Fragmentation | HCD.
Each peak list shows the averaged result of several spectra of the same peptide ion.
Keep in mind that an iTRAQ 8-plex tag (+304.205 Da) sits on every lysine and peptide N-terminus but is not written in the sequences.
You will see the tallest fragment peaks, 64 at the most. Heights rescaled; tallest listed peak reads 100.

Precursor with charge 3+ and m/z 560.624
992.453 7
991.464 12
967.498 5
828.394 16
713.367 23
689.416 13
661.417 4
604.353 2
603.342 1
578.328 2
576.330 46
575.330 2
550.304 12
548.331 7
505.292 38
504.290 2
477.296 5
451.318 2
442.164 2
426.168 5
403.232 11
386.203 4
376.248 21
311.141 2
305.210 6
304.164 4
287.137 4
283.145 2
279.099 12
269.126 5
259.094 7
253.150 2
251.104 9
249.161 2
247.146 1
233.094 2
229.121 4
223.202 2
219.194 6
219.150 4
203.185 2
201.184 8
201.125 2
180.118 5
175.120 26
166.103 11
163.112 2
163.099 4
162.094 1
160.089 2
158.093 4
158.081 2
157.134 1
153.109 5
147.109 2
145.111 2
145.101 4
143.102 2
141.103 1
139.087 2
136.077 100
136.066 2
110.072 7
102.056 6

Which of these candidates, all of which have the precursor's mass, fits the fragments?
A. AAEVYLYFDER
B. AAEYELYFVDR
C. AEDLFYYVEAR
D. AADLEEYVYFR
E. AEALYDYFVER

Selected: E, AEALYDYFVER.

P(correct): 0.99
Annotated peaks:
imm. E	102.06
imm. Y	136.08
y(1)-NH3	158.09
y(1)	175.12
int VE-CO	201.13
int FV-CO	219.15
int VE	229.12
int FV	247.15
int YD-CO	251.10
int YD	279.10
int YF-CO	283.15
y(2)-NH3	287.14
y(2)	304.16
tag ion	305.21
int YF	311.14
b(1)	376.25
y(3)-NH3	386.20
y(3)	403.23
int DYF	426.17
int YDY	442.16
a(2)	477.30
b(2)	505.29
a(3)	548.33
y(4)	550.30
b(3)	576.33
a(4)	661.42
b(4)	689.42
y(5)	713.37
y(6)	828.39
b(6)	967.50
y(7)	991.46
y(7)+i	992.45